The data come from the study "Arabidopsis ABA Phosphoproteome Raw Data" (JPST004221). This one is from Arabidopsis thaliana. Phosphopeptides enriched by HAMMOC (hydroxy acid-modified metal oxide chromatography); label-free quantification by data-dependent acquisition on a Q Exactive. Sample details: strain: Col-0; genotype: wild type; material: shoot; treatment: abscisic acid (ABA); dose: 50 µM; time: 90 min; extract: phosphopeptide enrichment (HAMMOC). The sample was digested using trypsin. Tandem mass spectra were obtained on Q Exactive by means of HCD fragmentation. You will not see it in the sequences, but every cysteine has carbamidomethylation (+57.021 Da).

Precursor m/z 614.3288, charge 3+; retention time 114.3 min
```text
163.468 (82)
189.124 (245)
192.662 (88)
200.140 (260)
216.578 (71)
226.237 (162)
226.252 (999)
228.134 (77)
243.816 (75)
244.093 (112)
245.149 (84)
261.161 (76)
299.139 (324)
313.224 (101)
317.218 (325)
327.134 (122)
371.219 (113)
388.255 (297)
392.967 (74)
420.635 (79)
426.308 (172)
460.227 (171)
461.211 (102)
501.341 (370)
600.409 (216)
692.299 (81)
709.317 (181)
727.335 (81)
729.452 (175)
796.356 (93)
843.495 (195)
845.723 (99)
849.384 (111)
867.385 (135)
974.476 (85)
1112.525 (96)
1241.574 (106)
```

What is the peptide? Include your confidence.
YYAETVSALNEVLAKLG
Chance of being right: 99%

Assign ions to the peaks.
- 189.124: y2
- 317.218: y3
- 388.255: y4
- 501.341: y5
- 600.409: y6
- 729.452: y7
- 843.495: y8
- 327.134: b2
- 727.335: b6
- 1112.525: b10
- 1241.574: b11
- 709.317: b6-H2O
- 796.356: b7-H2O
- 867.385: b8-H2O
- 299.139: a2
- 200.140: int(AK)
- 228.134: int(LN)
- 244.093: int(NE)
- 313.224: int(LAK)
- 426.308: int(LAKL)

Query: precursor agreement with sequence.
The deviation from the calculated m/z of 614.3279 is +1.5 ppm.

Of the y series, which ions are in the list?
y2, y3, y4, y5, y6, y7 and y8.

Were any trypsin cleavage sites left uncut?
1, located after K15.

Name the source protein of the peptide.
Oxygen-evolving enhancer protein 3-1, chloroplastic (PSBQ1, Q9XFT3), residues 208 to 224 (other genes whose proteins hold it: 3).